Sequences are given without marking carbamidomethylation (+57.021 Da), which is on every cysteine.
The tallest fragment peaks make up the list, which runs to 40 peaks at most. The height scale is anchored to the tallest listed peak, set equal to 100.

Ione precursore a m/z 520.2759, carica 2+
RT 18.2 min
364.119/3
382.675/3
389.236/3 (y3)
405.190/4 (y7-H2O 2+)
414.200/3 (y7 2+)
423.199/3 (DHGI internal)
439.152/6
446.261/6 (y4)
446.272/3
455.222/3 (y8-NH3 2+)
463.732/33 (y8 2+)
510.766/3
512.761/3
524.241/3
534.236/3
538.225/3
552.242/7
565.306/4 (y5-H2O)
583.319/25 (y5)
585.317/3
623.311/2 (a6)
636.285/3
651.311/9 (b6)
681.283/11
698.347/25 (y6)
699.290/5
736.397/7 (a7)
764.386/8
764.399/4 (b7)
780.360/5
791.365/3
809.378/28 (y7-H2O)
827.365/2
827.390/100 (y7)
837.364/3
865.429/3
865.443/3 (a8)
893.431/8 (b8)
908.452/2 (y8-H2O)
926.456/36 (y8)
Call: LVEDHGIEK
Match probability: 0.99
Chemical formula: C45H74N12O16
Calculated mass: 1038.5346 Da
Precursor mass error: +2.6 ppm
Matched intensity: 79%
Bonds covered: 8 of 8
Protein: Pyruvate synthase subunit PorA (NEF87_002874, A0ABY6HVV1)
Species: Candidatus Lokiarchaeum

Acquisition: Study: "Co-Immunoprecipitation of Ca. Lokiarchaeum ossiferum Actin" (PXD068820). This one is from Candidatus Lokiarchaeum ossiferum. Conditions of this sample: material: formaldehyde-crosslinked cell lysate; treatment: anti-Lokiactin antibody pull-down; extract: immunoprecipitation, on-bead digest. Enzymatic digestion was performed using trypsin. The peptides were measured on timsTOF HT.